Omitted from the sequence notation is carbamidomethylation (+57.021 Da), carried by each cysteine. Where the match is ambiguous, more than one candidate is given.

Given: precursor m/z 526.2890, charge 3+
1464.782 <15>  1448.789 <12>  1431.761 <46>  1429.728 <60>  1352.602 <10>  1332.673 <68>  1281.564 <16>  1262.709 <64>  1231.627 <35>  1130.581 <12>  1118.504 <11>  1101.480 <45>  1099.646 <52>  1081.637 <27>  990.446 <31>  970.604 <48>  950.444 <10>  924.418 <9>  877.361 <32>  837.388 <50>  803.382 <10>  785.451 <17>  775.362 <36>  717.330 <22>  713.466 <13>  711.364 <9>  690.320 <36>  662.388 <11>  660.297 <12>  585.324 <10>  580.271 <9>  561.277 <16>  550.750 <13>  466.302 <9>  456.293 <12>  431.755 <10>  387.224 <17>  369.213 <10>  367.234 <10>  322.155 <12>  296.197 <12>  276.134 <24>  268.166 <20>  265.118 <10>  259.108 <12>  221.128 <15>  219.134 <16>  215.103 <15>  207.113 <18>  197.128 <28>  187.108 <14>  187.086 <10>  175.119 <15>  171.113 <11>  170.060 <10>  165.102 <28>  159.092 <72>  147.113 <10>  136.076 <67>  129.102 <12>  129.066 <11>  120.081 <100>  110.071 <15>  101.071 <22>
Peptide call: GAWYEGTVIRPISK (probable)
Modifications: none; Formula: C73H113N19O20; Mass error: +2.7 ppm; Cleavages seen: 6 of 13; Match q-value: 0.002; Order taken from the database: G1-A2, G6-V8, I9-S13
Annotated peaks: 147.113 [y(1)], 713.466 [y(6)], 970.604 [y(9)], 1099.646 [y(10)], 1262.709 [y(11)], 1448.789 [y(12)], 129.066 [b(2)], 129.102 [y(1)-H2O], 1081.637 [y(10)-H2O], 1431.761 [y(12)-NH3], 101.071 [a(2)], 136.076 [Y immonium], 159.092 [W immonium]

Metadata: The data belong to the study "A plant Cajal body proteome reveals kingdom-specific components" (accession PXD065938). This sample is of Nicotiana benthamiana origin. Sample details: material: leaf nuclear fractions and isolated Cajal bodies; extract: fluorescence-activated sorted nuclei and particles, crosslink reversed; method: label-free, Orbitrap Exploris 480, top20 HCD; pooled peak list. The protease used was trypsin. These are deconvoluted peaks, so an ion of higher charge, the precursor included, can appear at its 1+ m/z.